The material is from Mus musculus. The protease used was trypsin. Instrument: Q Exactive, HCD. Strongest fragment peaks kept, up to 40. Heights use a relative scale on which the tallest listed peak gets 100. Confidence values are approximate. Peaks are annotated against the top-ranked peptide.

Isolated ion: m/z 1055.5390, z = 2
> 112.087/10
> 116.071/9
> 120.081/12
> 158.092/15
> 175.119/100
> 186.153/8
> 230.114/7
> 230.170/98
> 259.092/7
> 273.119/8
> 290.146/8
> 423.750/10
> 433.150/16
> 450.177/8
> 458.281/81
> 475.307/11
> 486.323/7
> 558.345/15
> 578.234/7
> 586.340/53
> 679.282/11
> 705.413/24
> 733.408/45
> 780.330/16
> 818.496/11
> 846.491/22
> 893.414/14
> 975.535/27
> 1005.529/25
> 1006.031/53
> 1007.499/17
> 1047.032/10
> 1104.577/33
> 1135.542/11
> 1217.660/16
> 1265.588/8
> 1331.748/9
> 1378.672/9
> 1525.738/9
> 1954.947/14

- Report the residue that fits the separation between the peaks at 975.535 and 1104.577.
  Subtraction gives 129.042, which matches the residue mass of glutamate (E) (129.043).

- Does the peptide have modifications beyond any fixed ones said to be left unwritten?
  Yes - a TMT 6/10/11-plex tag on the N-terminus, succinylation on K1 and carbamidomethylation on C12.

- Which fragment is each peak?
  175.119 y1 +R, 290.146 y2 +D, 450.177 y3 +C(cam), 578.234 y4 +Q, 679.282 y5 +T, 780.330 y6 +T, 893.414 y7 +L, 1135.542 y9 +EL, 458.281 b1 +(tmt)-K(succ), 586.340 b2 +Q, 733.408 b3 +F, 846.491 b4 +L, 975.535 b5 +E, 1104.577 b6 +E, 1217.660 b7 +L, 158.092 y1-17, 273.119 y2-17, 433.150 y3-17, 558.345 a2, 705.413 a3, 818.496 a4, 1047.032 precursor-17^2+, 230.114 int. TQ, 259.092 int. EE, 112.087 imm(R-17), 120.081 imm(F), 230.170 intact tag

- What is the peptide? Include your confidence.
  (tmt)-K(succ)QFLEELLTTQC(cam)DR - probable

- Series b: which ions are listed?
  b1, b2, b3, b4, b5, b6 and b7.